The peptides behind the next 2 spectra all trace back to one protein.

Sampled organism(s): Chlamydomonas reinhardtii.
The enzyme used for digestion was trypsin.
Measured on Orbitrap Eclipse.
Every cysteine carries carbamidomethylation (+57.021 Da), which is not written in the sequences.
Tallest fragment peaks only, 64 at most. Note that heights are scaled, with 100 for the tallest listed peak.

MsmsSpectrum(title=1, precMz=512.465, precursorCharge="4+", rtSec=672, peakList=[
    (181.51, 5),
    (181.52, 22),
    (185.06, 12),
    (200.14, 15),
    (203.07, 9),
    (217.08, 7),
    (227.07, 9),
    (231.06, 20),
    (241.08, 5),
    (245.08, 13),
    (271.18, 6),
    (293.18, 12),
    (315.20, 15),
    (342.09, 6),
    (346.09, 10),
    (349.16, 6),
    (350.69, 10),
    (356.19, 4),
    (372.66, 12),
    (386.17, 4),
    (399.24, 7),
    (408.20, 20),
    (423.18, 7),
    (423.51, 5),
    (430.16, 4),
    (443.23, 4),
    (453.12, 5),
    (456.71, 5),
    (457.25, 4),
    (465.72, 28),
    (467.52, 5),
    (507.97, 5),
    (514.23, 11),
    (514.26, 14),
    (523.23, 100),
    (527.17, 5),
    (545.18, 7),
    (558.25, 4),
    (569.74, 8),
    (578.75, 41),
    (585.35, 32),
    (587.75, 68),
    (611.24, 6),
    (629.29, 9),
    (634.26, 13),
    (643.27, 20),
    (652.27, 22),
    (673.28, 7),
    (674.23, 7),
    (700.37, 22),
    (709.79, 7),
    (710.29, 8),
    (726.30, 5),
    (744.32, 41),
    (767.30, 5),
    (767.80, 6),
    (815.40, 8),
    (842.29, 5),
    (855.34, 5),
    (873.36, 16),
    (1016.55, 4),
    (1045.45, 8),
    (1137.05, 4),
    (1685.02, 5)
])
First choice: AKAGADDDEEDDDDGGRPAK
Confidence in the match: very strong, 99%
Fragment annotation: 523.23 y10^2, 587.75 y11^2, 578.75 y11-18^2, 744.32 b8, 585.35 y6, 465.72 y9^2, 652.27 y12^2, 700.37 y7, 643.27 y12-18^2, 231.06 int(DD), 408.20 y8^2, 873.36 b9, 200.14 b2, 315.20 y3, 514.26 b6, 245.08 int(DE), 293.18 y6^2, 372.66 b8^2, 514.23 y10-18^2, 346.09 int(DDD), 350.69 y7^2, 203.07 int(DD-28), 227.07 int(DE-18), 629.29 b7, 815.40 y8, 1045.45 y10, 710.29 y13^2 13C, 709.79 y13^2, 399.24 b5, 217.08 int(DE-28), 271.18 b3, 767.80 y14^2 13C, 349.16 y10^3, 456.71 y9-18^2, 726.30 b8-18, 767.30 y14^2, 855.34 b9-18, 507.97 prec-18^4

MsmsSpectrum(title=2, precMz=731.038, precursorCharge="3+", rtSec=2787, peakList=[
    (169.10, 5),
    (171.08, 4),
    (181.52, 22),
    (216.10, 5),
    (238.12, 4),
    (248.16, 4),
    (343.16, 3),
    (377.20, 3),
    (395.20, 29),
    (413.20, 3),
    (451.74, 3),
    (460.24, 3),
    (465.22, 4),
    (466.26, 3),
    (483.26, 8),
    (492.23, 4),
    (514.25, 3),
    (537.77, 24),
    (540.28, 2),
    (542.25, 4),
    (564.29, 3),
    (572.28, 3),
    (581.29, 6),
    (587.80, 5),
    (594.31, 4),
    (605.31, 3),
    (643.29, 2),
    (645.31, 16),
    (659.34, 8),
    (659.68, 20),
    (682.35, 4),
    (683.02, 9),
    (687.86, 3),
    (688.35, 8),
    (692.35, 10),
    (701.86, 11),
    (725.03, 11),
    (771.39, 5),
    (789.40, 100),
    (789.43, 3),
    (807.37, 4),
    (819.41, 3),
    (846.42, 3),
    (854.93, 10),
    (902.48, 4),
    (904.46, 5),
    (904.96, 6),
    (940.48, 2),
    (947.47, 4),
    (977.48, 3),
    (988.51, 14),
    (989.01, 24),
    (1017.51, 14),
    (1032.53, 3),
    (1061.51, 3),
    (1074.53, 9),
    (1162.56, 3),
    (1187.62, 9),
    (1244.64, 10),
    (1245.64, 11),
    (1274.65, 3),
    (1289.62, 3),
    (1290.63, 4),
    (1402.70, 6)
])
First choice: GASPAVGGHNVGGLDIPSLDETK
Confidence in the match: very strong, 99%
Fragment annotation: 789.40 y7, 395.20 y7^2, 989.01 y20^2 13C, 645.31 b15^2, 988.51 y20^2, 1017.51 y9, 725.03 prec-18^3, 701.86 b16^2, 1245.64 y12 13C, 854.93 y17^2, 1244.64 y12, 692.35 y6, 1187.62 y11, 688.35 y21^3, 659.34 y20^3, 483.26 b6, 904.96 y18^2 13C, 1402.70 b16, 216.10 b3, 771.39 y7-18, 587.80 b14^2, 169.10 int(PA), 904.46 y18^2, 1290.63 b15 13C, 542.25 int(PSLDE), 594.31 y11^2, 902.48 y8, 248.16 y2, 947.47 b11, 492.23 y4, 343.16 int(GGLD), 413.20 int(DIPS), 451.74 y8^2, 1289.62 b15, 605.31 y5, 1061.51 b13, 377.20 y3, 846.42 y17-17^2, 540.28 b7, 643.29 int(PSLDET)

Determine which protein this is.
PF6 protein (CHLRE_10g434400v5, Q9ATK5).